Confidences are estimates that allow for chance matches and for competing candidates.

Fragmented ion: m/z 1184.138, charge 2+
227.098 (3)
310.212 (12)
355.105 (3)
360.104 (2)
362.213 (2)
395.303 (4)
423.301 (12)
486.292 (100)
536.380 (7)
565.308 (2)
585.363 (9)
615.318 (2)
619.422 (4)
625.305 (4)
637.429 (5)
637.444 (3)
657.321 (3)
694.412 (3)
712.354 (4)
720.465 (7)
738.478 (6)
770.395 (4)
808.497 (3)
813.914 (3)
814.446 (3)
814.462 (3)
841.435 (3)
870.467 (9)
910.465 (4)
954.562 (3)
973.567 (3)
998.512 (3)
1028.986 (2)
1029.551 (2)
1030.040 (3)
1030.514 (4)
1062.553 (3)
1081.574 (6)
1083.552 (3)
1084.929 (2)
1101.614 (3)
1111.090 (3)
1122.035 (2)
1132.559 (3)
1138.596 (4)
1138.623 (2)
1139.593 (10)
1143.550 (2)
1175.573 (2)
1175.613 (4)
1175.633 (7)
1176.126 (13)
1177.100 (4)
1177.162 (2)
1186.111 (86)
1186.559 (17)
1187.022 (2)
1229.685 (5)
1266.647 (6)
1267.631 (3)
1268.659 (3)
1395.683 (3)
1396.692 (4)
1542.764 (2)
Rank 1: LPVILTTSFEQGPNGPMVPELK (favoured); alternatively LPVILTTSFEQGPNGPMVPEIK (outside chance)
Annotated peaks under the best match:
- 310.212: b3
- 395.303: a4
- 423.301: b4
- 486.292: y4
- 536.380: b5
- 585.363: y5
- 619.422: b6-18
- 625.305: y12-17^2
- 637.429: b6
- 720.465: b7-18
- 738.478: b7
- 870.467: y8
- 954.562: b9-18
- 1029.551: y19^2
- 1081.574: y10
- 1101.614: b10
- 1138.596: y11
- 1175.613: precursor-17^2
- 1229.685: b11
- 1266.647: y12
- 1395.683: y13
- 1396.692: y13 iso1
- 1542.764: y14

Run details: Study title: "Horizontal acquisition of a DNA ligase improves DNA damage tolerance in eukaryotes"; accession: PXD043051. Biological source: Adineta vaga. Experimental condition: material: whole animal soluble protein extract. Digestion enzyme: trypsin. Recorded on timsTOF Pro.